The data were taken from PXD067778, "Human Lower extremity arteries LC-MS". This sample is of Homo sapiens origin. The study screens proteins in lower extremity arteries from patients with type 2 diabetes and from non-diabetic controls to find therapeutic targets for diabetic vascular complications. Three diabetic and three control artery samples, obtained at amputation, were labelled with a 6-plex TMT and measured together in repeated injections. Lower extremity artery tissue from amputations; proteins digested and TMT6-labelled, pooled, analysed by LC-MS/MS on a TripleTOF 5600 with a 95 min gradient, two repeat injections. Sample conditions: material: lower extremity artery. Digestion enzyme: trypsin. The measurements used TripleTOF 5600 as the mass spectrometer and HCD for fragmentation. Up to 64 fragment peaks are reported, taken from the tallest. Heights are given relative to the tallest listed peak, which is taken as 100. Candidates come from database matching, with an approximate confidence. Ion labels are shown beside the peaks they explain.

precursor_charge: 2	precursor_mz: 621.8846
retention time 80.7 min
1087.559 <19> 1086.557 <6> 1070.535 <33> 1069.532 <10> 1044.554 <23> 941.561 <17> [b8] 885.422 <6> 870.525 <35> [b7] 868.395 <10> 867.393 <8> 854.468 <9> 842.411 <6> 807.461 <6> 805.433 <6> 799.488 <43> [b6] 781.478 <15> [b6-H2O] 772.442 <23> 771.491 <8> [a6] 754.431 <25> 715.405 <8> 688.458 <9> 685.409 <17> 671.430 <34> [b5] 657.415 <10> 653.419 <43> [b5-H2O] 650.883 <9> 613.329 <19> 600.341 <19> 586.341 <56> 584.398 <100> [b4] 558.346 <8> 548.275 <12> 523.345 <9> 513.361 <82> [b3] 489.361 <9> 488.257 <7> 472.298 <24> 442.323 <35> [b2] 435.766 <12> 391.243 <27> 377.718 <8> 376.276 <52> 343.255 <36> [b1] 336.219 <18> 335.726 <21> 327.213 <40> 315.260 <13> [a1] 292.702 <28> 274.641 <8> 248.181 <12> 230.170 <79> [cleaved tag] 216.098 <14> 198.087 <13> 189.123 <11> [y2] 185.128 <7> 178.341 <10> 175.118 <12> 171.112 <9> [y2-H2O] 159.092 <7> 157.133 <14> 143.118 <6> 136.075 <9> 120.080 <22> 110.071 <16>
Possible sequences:
* (tmt)-LVAASQAALGL - 0.99
Chemical formula: C53[13C]4H100N13[15N]O16; Calculated monoisotopic mass: 1241.7546 Da; Mass error: +0.0 ppm; Bonds covered: 9 of 10; From protein: Albumin (ALB, P02768); Taxon: Homo sapiens; Neutral mass: 1241.755 Da; Stretches of unproven order: G10-L11